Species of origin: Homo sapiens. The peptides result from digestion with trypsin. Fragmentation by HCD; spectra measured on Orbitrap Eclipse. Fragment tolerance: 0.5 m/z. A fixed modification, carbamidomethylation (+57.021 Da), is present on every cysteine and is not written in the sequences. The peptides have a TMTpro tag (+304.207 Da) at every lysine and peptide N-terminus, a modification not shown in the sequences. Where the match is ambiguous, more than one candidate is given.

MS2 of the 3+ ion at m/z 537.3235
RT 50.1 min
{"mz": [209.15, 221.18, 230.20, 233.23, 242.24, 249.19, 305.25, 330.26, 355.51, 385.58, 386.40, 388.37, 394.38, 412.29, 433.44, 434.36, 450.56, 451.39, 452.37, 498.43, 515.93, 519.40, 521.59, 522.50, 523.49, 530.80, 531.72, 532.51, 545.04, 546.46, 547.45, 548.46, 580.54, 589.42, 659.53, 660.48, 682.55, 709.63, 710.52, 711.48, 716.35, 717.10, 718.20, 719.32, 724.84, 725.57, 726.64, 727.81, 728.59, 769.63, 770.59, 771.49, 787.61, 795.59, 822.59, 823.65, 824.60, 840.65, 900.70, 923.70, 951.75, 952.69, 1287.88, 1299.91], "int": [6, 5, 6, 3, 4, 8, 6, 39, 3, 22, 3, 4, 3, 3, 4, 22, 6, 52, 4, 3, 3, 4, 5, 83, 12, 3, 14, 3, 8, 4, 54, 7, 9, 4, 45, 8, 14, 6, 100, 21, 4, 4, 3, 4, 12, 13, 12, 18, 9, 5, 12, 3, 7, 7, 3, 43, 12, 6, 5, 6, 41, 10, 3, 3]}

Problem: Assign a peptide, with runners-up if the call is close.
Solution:
* ELYIQHAK [0.99]

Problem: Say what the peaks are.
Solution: 330.26 is y3^2; 394.38 is y4^2; 412.29 is b4^2; 433.44 is y1-18; 434.36 is b1; 451.39 is y1; 452.37 is y1 M+1; 519.40 is a2; 522.50 is y2; 523.49 is y2 M+1; 531.72 is precursor-18^3; 545.04 is b6^2; 547.45 is b2; 548.46 is b2 M+1; 580.54 is b7^2; 659.53 is y3; 660.48 is y3 M+1; 682.55 is a3; 710.52 is b3; 711.48 is b3 M+1; 770.59 is y4-17; 771.49 is y4-17 M+1; 787.61 is y4; 823.65 is b4; 824.60 is b4 M+1; 900.70 is y5; 951.75 is b5; 952.69 is b5 M+1